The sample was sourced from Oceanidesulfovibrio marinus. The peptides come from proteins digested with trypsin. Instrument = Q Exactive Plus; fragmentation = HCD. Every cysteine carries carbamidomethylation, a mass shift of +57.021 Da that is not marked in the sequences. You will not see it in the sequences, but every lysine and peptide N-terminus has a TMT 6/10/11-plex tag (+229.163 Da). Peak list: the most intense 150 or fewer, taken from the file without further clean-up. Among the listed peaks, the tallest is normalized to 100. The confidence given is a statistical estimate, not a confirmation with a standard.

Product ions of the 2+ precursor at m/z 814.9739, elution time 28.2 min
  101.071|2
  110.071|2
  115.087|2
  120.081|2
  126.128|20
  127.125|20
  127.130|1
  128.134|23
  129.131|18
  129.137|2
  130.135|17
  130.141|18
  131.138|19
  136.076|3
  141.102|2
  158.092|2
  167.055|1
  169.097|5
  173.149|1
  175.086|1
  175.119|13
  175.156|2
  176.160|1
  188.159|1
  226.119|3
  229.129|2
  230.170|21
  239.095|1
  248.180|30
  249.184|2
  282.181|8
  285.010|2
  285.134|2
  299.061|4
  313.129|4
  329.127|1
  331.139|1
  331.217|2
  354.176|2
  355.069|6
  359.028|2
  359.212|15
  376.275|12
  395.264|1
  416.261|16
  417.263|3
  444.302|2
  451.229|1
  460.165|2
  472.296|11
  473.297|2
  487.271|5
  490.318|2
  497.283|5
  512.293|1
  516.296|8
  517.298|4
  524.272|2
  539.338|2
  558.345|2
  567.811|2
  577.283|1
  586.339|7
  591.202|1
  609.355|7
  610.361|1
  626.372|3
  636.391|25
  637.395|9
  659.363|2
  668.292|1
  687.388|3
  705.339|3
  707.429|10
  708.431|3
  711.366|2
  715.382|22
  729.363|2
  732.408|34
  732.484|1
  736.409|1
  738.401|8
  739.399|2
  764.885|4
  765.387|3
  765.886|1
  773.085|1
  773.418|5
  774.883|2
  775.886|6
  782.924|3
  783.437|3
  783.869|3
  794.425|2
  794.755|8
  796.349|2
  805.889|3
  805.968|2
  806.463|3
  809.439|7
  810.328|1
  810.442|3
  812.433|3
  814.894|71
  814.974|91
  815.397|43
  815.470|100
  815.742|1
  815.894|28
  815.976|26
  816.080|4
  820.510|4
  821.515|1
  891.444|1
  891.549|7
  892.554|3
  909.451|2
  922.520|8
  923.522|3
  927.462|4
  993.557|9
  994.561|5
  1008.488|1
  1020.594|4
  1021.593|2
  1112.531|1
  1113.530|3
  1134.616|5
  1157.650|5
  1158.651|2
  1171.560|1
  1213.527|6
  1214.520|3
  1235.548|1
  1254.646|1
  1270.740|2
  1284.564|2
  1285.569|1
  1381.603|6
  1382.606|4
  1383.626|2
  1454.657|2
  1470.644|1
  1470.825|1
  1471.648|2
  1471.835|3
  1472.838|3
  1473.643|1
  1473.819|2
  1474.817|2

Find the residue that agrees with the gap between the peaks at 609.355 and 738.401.
Between the peaks lies a gap of 129.046, matching glutamate (E), for which the residue mass is 129.043.

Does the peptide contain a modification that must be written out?
Modifications to report: none.

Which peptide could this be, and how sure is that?
EIHEALAPYK
How sure: 99%
Lower-ranked matches: none close

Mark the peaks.
815.470: p(2+) M+1, 814.974: p(2+), 815.976: p(2+) M+2, 636.391: y3, 128.134: reporter, 230.170: intact tag, 127.125: reporter, 126.128: reporter, 131.138: reporter, 129.131: reporter, 130.141: reporter, 130.135: reporter, 359.212: b1, 376.275: y1, 472.296: b2, 707.429: y4, 993.557: b7, 637.395: y3 M+1, 922.520: b6, 738.401: b4, 282.181: internal-LAP, 891.549: y6, 809.439: b5, 609.355: b3, 1157.650: y8, 497.283: b7(2+), 994.561: b7 M+1, 1020.594: y7, 820.510: y5, 923.522: b6 M+1, 708.431: y4 M+1, 892.554: y6 M+1, 136.076: imm. Y, 806.463: p-NH3(2+), 810.442: b5 M+1, 444.302: a2, 539.338: y2, 1158.651: y8 M+1, 331.217: a1, 739.399: b4 M+1, 110.071: imm. H, 805.968: p-H2O(2+), 129.137: reporter, 1021.593: y7 M+1, 473.297: b2 M+1, 1270.740: y9, 127.130: reporter, 821.515: y5 M+1, 610.361: b3 M+1, 451.229: internal-IHEA

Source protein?
Class II fructose-bisphosphate aldolase (E8L03_19360, A0ABX6NJV8), residues 239 to 248; it is shared, with other genes numbering 1.